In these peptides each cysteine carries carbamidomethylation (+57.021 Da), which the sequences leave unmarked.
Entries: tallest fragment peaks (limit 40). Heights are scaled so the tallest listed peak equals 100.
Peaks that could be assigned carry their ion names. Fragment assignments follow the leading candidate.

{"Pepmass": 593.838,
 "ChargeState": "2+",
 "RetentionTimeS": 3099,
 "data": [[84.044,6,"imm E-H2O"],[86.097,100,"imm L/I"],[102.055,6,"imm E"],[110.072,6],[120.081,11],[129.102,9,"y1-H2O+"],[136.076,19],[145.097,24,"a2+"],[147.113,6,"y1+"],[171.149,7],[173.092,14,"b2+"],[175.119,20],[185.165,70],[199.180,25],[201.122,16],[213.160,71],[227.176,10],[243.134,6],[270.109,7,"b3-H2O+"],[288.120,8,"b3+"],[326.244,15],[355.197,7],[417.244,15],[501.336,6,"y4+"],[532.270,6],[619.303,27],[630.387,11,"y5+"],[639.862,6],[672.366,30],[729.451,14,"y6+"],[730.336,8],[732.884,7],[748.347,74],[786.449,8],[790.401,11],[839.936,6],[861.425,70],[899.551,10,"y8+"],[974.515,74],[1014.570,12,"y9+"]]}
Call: TADGLVEIQIK (confidence 95%)
Modified residues: none
Monoisotopic mass: 1185.6605 Da
Explained intensity: 27%
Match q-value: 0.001
From protein: K Homology domain-containing protein (SMACR_06322, A0A8S9A2Y0)
Position in protein: 908-918
Cleavage: one end was not made by the enzyme

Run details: Derived from Sordaria macrospora. Sample details: strain: R19027 (wild type); genotype: wild type; genome: PRJNA391581; material: mycelium; time: 7 days; medium: BMM liquid medium; method: trypsin digestion, pH 8. Protease for the digest: trypsin.